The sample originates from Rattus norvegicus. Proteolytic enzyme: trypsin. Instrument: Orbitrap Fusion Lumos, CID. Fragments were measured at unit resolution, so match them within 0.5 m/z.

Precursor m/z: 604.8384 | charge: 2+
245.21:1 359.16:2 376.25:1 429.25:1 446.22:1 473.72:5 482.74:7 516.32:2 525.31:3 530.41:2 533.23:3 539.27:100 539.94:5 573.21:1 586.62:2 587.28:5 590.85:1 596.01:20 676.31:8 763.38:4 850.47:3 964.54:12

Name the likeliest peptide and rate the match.
- [+229.1629]-ELGFSSNLL, probability 99%

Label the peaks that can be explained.
245.21 → y2
429.25 → y4-NH3
533.23 → y5
596.01 → p-H2O++
676.31 → b4
763.38 → b5
964.54 → b7